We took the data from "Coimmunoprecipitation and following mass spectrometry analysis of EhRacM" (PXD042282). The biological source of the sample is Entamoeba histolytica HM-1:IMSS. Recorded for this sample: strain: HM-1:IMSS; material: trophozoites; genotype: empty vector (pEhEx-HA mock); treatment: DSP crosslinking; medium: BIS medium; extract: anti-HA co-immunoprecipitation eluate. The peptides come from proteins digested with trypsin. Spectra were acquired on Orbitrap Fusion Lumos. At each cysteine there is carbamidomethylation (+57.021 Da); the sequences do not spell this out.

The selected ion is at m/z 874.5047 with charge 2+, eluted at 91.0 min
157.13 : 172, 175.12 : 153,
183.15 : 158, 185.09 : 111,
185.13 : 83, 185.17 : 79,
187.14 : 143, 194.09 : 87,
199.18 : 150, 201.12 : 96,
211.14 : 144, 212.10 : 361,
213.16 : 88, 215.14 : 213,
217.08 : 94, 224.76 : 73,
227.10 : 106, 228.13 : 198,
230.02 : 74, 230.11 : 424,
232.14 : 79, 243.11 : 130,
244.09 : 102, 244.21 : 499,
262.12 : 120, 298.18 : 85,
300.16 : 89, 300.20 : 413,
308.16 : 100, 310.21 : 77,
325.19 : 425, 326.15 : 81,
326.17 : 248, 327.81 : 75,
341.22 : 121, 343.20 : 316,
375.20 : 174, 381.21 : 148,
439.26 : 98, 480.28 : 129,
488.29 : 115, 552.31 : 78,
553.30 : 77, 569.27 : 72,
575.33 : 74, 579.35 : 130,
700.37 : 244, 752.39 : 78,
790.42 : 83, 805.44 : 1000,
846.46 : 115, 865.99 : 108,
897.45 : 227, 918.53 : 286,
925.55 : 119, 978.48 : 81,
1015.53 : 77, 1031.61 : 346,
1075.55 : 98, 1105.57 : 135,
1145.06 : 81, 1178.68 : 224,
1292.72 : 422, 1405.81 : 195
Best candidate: QTIINFLLPEVVSFK (confidence 99%)
Mods: none; Calculated monoisotopic mass: 1746.9920 Da; Matched intensity: 63%; Bond coverage: 10 of 14; Organism: Entamoeba histolytica; Measured neutral mass: 1746.995 Da; Order taken from the database: Q1-T2, P9-E10, S13-K15
Explained peaks:
381.21,y3
480.28,y4
579.35,y5
805.44,y7
918.53,y8
1031.61,y9
1178.68,y10
1292.72,y11
1405.81,y12
230.11,b2
343.20,b3
212.10,b2-H2O
325.19,b3-H2O
326.17,b3-NH3
439.26,b4-NH3
552.31,b5-H2O
553.30,b5-NH3
700.37,b6-NH3
925.55,b8-H2O
865.99,parent-NH3++
183.15,int LP-CO
187.14,int TI-CO
211.14,int LP
215.14,int TI
227.10,int PE
228.13,int IN
262.12,int NF
341.22,int IIN
375.20,int INF
488.29,int IINF